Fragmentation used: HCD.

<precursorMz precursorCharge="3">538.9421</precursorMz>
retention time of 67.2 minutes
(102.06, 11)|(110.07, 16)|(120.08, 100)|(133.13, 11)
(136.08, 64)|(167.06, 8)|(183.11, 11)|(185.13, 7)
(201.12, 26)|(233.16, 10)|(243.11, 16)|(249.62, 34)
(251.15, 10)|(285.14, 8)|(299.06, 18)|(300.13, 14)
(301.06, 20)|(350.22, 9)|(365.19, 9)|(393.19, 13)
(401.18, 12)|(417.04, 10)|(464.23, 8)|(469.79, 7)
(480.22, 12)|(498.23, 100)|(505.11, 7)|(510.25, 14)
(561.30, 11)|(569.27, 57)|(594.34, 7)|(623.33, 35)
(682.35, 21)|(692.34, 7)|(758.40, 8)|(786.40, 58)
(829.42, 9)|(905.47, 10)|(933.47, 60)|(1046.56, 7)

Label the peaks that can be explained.
243.11 -> y2 +HS | 300.13 -> y3 +G | 401.18 -> y4 +T | 498.23 -> y5 +P | 249.62 -> y5++ | 569.27 -> y6 +A | 285.14 -> y6++ | 682.35 -> y7 +I | 829.42 -> y8 +F | 251.15 -> b2 +IH | 350.22 -> b3 +V | 510.25 -> b4 +C(+57.02) | 623.33 -> b5 +L | 786.40 -> b6 +Y | 933.47 -> b7 +F | 1046.56 -> b8 +I | 480.22 -> y5-H2O | 758.40 -> a6 | 905.47 -> a7 | 185.13 -> int(IA) | 393.19 -> int(PTGH) | 110.07 -> immonium H | 120.08 -> immonium F | 136.08 -> immonium Y

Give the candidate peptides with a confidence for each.
IHVC(+57.02)LYFIAPTGHS
Confidence: 99%
Runners-up: nothing close

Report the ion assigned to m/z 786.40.
The m/z 786.40 peak is b6, meaning the first 6 residues (IHVCLY), charge 1+.

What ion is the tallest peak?
Identity of m/z 498.23: y5 - the last 5 residues (PTGHS), charge 1+.

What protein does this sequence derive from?
Septin-6 (SEPTIN6, Q14141), residues 148 to 161.

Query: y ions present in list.
y2, y3, y4, y5, y6, y7 and y8.